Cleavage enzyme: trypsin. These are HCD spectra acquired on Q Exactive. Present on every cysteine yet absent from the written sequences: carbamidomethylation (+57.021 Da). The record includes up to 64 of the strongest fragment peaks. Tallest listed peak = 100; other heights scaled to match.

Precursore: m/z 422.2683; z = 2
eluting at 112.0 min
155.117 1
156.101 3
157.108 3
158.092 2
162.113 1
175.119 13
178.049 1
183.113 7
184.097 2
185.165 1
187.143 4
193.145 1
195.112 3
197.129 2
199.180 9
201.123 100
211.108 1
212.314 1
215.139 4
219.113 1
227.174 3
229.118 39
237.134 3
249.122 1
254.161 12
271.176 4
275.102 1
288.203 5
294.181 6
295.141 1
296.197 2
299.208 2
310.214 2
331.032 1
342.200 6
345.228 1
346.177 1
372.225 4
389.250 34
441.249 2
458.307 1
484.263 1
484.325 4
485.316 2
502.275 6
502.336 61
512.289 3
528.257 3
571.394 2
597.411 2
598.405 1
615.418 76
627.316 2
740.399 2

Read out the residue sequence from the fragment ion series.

Neutral precursor mass: 842.522 Da, from m/z 422.2683 at charge 2+.

y series, read from the C-terminus, beginning at water plus a proton (19.018):
y1 175.119: +156.101 = R
y2 288.203: +113.084 = L/I
y3 389.250: +101.047 = T
y4 502.336: +113.086 = L/I
y5 615.418: +113.082 = L/I
Between the last y ion and the whole peptide (MH+): 228.11 = maybe D + L/I, or E + V, or M + P; order not shown

For the b series, read from the N-terminus and start from a proton (1.007):
b2 229.118: +228.111 = maybe D + L/I, or E + V, or M + P; order not shown
b3 342.200: +113.082 = L/I

These steps get as far as [228.111 Da]LLTLR, leaving the gaps open. Any L could be I.

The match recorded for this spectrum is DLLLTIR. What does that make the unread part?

228.111 Da is DL, whose residues add up to 228.111.
Whole peptide: calculated 842.523 Da, measured 842.522.

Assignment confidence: firm
Peak assignments:
- 157.108: y1-H2O
- 158.092: y1-NH3
- 175.119: y1
- 187.143: int LT-CO
- 197.129: int LT-H2O
- 199.180: int LL-CO
- 201.123: a2
- 211.108: b2-H2O
- 215.139: int LT
- 227.174: int LL
- 229.118: b2
- 271.176: y2-NH3
- 288.203: y2
- 299.208: y5-H2O++
- 342.200: b3
- 372.225: y3-NH3
- 389.250: y3
- 484.325: y4-H2O
- 502.336: y4
- 597.411: y5-H2O
- 615.418: y5